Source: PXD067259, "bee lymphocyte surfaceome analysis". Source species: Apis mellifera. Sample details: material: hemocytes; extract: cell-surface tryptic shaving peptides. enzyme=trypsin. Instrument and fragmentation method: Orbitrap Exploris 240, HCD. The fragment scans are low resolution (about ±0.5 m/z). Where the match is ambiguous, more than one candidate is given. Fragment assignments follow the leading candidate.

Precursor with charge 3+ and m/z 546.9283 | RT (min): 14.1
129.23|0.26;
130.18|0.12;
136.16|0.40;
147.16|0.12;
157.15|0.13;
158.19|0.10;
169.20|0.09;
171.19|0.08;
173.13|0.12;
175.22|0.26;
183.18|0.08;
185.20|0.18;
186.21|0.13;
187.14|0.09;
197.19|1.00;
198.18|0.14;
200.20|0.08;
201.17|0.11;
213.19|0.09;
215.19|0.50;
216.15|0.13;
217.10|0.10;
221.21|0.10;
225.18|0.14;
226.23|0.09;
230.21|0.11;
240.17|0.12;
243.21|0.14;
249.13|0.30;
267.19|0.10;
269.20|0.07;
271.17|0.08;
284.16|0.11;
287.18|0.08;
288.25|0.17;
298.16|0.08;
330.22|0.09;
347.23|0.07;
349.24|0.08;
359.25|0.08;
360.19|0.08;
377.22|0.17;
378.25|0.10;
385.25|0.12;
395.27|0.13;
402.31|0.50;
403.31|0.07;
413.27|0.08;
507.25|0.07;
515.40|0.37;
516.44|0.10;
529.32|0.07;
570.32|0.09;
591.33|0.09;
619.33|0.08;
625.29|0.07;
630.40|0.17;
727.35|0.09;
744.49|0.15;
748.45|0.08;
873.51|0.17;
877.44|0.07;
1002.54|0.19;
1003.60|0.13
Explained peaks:
ion	m/z
y1 +R	175.22
y2 +L	288.25
y3 +N	402.31
y4 +L	515.40
y5 +D	630.40
y6 +N	744.49
y7 +E	873.51
y8 +E	1002.54
y9++ +H	570.32
b2 +EI	243.21
y1-H2O	157.15
y2-NH3	271.17
y3-NH3	385.25
y10-H2O++	625.29
b2-H2O	225.18
b6-H2O	748.45
b7-H2O	877.44
a2	215.19
y3 13C	403.31
y4 13C	516.44
y8 13C	1003.60
Top hit: EIEQHEENDLNLR
Probability: 99%
Chemical formula: C67H107N21O27
Monoisotopic mass: 1637.7645 Da
Error: -0.9 ppm
Intensity explained: 39%
Backbone bonds with an ion: 10 of 12
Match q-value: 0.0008
Protein match: Uncharacterized protein LOC724160 isoform X1 (724160, A0A7M7FXS7)
Residues: 192-204
Species: Apis mellifera